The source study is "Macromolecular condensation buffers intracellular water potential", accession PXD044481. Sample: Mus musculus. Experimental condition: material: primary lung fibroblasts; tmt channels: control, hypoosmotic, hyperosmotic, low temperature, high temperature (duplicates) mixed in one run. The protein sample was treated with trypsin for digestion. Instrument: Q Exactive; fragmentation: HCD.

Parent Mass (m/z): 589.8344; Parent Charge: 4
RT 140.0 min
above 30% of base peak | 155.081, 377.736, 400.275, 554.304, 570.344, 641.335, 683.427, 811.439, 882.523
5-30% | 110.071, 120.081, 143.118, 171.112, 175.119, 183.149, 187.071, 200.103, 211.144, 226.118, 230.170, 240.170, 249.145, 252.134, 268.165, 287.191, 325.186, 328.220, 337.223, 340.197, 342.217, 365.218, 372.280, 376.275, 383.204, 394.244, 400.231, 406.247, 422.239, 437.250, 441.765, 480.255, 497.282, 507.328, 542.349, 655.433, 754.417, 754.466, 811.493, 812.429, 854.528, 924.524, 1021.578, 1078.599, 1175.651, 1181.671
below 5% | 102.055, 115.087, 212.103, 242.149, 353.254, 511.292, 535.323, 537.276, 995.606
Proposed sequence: [TMT6plex]-GLP[Oxidation]GIAGALGEPGPLGISGPPGAR (likely)
Marked peaks: 175.119 y1 +R; 400.231 y4 +PGA; 497.282 y5 +P; 249.145 y5^2+; 554.304 y6 +G; 641.335 y7 +S; 754.417 y8 +I; 811.439 y9 +G; 924.524 y10 +L; 1021.578 y11 +P; 511.292 y11^2+; 1078.599 y12 +G; 1175.651 y13 +P; 287.191 b1 +[TMT6plex]-G; 400.275 b2 +L; 570.344 b4 +P[Oxidation]G; 683.427 b5 +I; 754.466 b6 +A; 811.493 b7 +G; 882.523 b8 +A; 995.606 b9 +L; 1181.671 b11 +GE; 383.204 y4-NH3; 480.255 y5-NH3; 537.276 y6-NH3; 372.280 a2; 542.349 a4; 655.433 a5; 854.528 a8; 143.118 int(GI-CO); 155.081 int(PG); 171.112 int(GI); 183.149 int(PL-CO); 187.071 int(GE); 200.103 int(AGA); 211.144 int(PL); 226.118 int(PGA); 242.149 int(GIA); 252.134 int(PGP); 268.165 int(GPL); 325.186 int(GPLG); 365.218 int(PGPL); 422.239 int(PGPLG); 535.323 int(PGPLGI); 102.055 imm(E); 230.170 intact tag